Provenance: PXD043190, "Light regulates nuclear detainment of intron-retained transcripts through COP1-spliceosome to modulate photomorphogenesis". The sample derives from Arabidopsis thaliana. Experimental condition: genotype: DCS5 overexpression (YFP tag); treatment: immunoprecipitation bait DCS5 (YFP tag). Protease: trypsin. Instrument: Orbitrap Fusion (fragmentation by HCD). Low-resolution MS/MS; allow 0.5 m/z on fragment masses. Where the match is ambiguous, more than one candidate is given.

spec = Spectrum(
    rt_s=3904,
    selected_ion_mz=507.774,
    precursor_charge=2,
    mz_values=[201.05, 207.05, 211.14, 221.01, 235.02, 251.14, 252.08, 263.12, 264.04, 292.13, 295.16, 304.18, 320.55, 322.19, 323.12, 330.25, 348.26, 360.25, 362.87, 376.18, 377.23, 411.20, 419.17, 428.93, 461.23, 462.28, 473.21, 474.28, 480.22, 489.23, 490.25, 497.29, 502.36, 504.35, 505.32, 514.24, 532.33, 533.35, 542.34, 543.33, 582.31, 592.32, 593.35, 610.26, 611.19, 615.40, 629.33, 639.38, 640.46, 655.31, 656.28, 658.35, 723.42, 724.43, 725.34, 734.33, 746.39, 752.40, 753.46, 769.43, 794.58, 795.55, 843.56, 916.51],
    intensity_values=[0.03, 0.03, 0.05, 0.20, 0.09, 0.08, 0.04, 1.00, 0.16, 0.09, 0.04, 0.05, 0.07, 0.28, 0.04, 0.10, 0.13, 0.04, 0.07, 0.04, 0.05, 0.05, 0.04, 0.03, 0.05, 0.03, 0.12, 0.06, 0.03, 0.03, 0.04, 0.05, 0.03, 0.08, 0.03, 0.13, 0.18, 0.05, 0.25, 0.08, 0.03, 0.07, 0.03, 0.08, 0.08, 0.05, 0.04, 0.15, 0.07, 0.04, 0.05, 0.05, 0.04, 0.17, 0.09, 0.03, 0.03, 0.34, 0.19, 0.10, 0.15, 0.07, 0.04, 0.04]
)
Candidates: {"GYALHPLPF": 0.99}
Modifications: none; Elemental formula: C51H71N11O11; Intensity explained: 53%; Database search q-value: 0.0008; Neutral mass: 1013.533 Da; Residues the ladder does not order: G1-Y2, P8-F9
Interpreted peaks:
- 221.01: b2
- 263.12: y2
- 292.13: b3
- 376.18: y3
- 473.21: y4
- 514.24: a5
- 542.34: b5
- 543.33: b5+i
- 610.26: y5
- 639.38: b6
- 640.46: b6+i
- 723.42: y6
- 724.43: a7
- 734.33: b7-18
- 752.40: b7
- 753.46: b7+i
- 794.58: y7
- 795.55: y7+i